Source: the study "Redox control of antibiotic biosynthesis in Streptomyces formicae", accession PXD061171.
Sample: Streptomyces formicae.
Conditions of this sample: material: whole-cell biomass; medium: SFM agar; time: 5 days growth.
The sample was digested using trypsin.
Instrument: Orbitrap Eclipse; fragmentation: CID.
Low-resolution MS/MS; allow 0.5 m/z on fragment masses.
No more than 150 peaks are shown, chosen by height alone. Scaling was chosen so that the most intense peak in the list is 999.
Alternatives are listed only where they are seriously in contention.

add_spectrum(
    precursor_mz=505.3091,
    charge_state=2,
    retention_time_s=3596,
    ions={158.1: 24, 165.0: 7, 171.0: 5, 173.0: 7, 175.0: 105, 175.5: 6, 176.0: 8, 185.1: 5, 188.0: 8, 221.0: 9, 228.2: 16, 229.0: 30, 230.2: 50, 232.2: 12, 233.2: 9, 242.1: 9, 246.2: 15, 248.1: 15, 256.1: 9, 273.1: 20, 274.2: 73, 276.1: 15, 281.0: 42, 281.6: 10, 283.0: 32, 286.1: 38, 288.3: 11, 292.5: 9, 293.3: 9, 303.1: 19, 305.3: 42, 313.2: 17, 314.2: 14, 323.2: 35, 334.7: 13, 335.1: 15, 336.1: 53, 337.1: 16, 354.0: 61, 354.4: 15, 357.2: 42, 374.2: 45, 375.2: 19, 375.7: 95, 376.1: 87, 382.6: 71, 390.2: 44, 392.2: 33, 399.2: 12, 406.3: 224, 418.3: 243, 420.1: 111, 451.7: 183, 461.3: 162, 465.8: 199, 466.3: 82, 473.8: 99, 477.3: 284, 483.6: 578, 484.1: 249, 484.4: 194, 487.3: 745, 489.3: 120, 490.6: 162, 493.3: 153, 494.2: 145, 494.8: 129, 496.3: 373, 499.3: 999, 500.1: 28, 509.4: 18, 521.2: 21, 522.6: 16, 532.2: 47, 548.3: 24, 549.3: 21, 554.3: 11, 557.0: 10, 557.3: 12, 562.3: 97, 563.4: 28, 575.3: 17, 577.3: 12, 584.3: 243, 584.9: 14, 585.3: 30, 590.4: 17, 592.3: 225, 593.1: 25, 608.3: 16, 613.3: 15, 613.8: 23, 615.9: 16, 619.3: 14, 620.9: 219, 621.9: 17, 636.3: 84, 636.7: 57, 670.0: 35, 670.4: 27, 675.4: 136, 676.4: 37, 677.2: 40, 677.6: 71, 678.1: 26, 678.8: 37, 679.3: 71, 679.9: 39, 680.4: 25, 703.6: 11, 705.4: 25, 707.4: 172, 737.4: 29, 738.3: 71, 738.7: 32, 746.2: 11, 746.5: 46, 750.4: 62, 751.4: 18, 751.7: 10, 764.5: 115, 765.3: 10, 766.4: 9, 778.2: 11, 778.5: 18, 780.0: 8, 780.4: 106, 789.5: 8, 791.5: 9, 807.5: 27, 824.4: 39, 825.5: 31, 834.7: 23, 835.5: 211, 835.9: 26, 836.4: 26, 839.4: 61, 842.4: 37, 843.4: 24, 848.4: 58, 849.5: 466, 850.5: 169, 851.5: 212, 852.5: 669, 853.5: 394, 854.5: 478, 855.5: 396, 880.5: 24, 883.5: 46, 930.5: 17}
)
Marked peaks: 158.1 -> y1-NH3, 175.0 -> y1, 286.1 -> y3-NH3, 357.2 -> y4-NH3, 374.2 -> y4, 390.2 -> a1, 418.3 -> b1, 461.3 -> a2, 489.3 -> b2, 496.3 -> precursor-H2O^2, 521.2 -> y5, 592.3 -> y6, 636.3 -> b3, 707.4 -> b4, 746.5 -> b5-H2O, 764.5 -> b5, 835.5 -> b6
First choice: [TMTpro]-IAFAGAR - 0.90
PTMs: a TMTpro tag on the N-terminus
Elemental formula: C40[13C]7H77N11[15N]2O11
Theoretical neutral mass: 1008.6041 Da
Precursor error: -0.5 ppm
Bond coverage: 6 of 6
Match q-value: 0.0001
Source protein: Phenazine biosynthesis protein PhzF like (KY5_2291, A0A291Q6G4)
Protein positions: 167-173
Organism: Streptomyces formicae
Precursor neutral mass: 1008.604 Da